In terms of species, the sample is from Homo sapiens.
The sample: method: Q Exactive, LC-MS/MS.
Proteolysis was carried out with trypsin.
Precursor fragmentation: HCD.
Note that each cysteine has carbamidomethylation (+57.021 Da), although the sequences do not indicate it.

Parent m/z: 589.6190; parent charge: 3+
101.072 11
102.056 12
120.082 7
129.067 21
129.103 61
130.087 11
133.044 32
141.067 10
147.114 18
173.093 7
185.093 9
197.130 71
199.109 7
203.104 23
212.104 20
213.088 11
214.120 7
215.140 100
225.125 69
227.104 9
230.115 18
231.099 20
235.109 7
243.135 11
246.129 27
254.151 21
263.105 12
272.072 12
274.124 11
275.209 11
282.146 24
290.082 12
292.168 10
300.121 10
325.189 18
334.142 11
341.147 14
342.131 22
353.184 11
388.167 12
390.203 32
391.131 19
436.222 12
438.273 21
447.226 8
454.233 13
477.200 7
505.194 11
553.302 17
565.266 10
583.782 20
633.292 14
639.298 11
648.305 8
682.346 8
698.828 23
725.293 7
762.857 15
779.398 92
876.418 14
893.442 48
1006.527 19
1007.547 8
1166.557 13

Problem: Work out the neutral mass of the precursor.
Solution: M = (m/z − 1.00728) × 3 = 1765.835 Da.

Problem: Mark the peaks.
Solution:
mz,ion
147.114,y1
275.209,y2
438.273,y3
553.302,y4
682.346,y5
779.398,y6
390.203,y6++
893.442,y7
447.226,y7++
1006.527,y8
1166.557,y9
583.782,y9++
648.305,y10++
698.828,y11++
762.857,y13++
243.135,b2
129.103,y1-H2O
130.087,y1-NH3
876.418,y7-NH3
639.298,y10-H2O++
225.125,b2-H2O
282.146,b3-H2O
353.184,b4-H2O
454.233,b5-H2O
102.056,a1
215.140,a2
101.072,GA-CO internal
129.067,GA internal
173.093,AT internal
199.109,PQ(+0.98)-CO internal
203.104,TE-CO internal
212.104,NP internal
213.088,TE-H2O internal
227.104,PQ(+0.98) internal
230.115,GAT internal
231.099,TE internal
246.129,CI-CO internal
272.072,EC-H2O internal
274.124,CI internal
290.082,EC internal
292.168,YK internal
325.189,INP internal
341.147,NPQ(+0.98) internal
342.131,PQ(+0.98)D internal
388.167,CIN internal
391.131,TEC internal
505.194,PQ(+0.98)DY internal
633.292,PQ(+0.98)DYK internal
133.044,immonium C(cam)

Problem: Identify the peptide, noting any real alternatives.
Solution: ELGATECINPQ(+0.98)DYKK (very strong)

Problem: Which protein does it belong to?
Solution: Alcohol dehydrogenase 1A (ADH1A, P07327), residues 235 to 249; it is shared, with other genes numbering 2.

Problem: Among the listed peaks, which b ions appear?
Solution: b2.

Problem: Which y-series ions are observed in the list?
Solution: y1, y2, y3, y4, y5, y6, y7, y8, y9, y10, y11 and y13.

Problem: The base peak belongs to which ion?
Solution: The peak at m/z 215.140 is the ion a2, which here means the first 2 residues (EL), charge 1+, minus CO.